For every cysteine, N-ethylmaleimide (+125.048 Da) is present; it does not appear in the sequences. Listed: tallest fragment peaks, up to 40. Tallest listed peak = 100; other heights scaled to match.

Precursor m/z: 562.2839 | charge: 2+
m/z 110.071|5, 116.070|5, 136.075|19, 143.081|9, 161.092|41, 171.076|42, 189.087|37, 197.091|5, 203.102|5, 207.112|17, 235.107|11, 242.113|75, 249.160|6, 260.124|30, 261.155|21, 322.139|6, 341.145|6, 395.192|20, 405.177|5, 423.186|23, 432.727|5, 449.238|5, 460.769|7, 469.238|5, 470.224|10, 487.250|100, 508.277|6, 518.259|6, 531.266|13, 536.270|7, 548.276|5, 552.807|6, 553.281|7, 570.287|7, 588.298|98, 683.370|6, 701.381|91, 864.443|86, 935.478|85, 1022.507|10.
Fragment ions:
- imm(Y), 136.075
- a2, 161.092
- b2-H2O, 171.076
- b2, 189.087
- AY-CO internal, 207.112
- AY internal, 235.107
- b3-H2O, 242.113
- b3, 260.124
- y2, 261.155
- SAY internal, 322.139
- PEN internal, 341.145
- a4, 395.192
- b4-H2O, 405.177
- b4, 423.186
- y7²⁺, 432.727
- AYIT internal, 449.238
- y4-H2O, 469.238
- y4-NH3, 470.224
- y4, 487.250
- a5, 508.277
- b5-H2O, 518.259
- b5, 536.270
- prec-H2O²⁺, 553.281
- y5-H2O, 570.287
- y5, 588.298
- y6-H2O, 683.370
- y6, 701.381
- y7, 864.443
- y8, 935.478
- y9, 1022.507
ID: TSAYITPENK
Confidence: 0.99
Calculated monoisotopic mass: 1122.5557 Da | Precursor error: -2.2 ppm | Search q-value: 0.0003 | Neutral mass: 1122.553 Da | Order not fixed by the main ion series: P7-E8, N9-K10

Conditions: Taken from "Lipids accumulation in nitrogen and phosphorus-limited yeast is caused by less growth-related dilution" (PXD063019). The study covers Yarrowia lipolytica and Rhodotorula toruloides. Sample details: strain: IFO0880; material: cells; method: label-free data-dependent acquisition, Orbitrap Fusion Lumos. The digestion used trypsin. The peptide ions were fragmented by HCD.